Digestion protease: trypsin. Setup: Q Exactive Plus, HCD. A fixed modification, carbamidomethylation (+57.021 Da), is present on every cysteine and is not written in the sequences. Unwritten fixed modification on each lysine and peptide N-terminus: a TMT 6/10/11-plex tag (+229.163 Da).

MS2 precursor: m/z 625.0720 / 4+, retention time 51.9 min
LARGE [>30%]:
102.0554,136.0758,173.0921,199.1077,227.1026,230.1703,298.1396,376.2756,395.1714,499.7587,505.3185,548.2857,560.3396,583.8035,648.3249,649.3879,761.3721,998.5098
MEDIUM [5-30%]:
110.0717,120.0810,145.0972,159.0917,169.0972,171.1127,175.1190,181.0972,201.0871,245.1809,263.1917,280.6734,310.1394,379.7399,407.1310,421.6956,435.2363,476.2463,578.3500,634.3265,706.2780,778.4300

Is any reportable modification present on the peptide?
Yes. Modification entry: oxidation on W17.

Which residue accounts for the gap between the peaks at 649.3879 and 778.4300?
A gap of 129.0421 fits glutamate (E), residue mass 129.0426.

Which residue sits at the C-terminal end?
K, that is, lysine.

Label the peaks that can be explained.
376.2756  y1
578.3500  y2
649.3879  y3
778.4300  y4
435.2363  b6++
998.5098  b7
499.7587  b7++
548.2857  b8++
583.8035  b9++
648.3249  b10++
761.3721  b12++
560.3396  y2-H2O
298.1396  int EPA
102.0554  immonium E
159.0917  immonium W
230.1703  cleaved tag

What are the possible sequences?
RGEEPAEPAEPEPTEAW(ox)K [probable, 90%]

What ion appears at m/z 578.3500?
It is y2 at m/z 578.3500: the last 2 residues (WK), charge 1+.